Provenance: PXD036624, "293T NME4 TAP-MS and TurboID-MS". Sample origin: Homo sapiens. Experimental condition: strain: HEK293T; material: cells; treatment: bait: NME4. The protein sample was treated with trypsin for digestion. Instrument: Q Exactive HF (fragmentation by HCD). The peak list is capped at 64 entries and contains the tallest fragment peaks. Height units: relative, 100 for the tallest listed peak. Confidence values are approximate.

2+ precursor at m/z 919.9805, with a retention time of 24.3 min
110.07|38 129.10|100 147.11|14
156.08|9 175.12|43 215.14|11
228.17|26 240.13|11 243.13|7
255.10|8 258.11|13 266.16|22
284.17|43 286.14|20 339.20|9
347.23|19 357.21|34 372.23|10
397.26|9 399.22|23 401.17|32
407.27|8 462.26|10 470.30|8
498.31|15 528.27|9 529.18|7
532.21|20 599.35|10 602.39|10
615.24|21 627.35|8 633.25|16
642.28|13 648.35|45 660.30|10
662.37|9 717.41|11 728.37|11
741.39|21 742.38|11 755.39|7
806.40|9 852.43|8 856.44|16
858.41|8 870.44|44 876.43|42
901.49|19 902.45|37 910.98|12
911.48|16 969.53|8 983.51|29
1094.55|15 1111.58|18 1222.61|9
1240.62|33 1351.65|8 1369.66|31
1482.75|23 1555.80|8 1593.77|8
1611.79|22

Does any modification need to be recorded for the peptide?
None to report.

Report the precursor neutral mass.
Take the m/z, subtract 1.00728, multiply what remains by 2, and you get 1837.946 Da.

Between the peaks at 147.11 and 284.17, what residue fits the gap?
With a residue mass of 137.06, histidine (H) matches the gap of 137.06.

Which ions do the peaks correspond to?
147.11: y_1
284.17: y_2
397.26: y_3
498.31: y_4
627.35: y_5
741.39: y_6
870.44: y_7
983.51: y_8
1111.58: y_9
1240.62: y_10
1369.66: y_11
1482.75: y_12
1611.79: y_13
806.40: y_13 2+
228.17: b_2
357.21: b_3
470.30: b_4
599.35: b_5
856.44: b_7
969.53: b_8
1555.80: b_13
129.10: y_1-H2O
266.16: y_2-H2O
852.43: y_7-H2O
1094.55: y_9-NH3
1222.61: y_10-H2O
1351.65: y_11-H2O
1593.77: y_13-H2O
339.20: b_3-H2O
910.98: parent-H2O 2+
911.48: parent-NH3 2+
215.14: TL internal
243.13: EL internal
258.11: EQ internal
110.07: imm(H)

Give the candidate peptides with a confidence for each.
1. VKELEEQLENETLHK, secure, 99%

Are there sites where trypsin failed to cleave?
1, namely after K2.

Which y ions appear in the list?
y1, y2, y3, y4, y5, y6, y7, y8, y9, y10, y11, y12 and y13.

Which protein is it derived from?
Shootin-1 (SHTN1, A0MZ66), residues 287 to 301.

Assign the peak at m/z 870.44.
m/z 870.44 is identified as y_7, representing the last 7 residues (ENETLHK), charge 1+.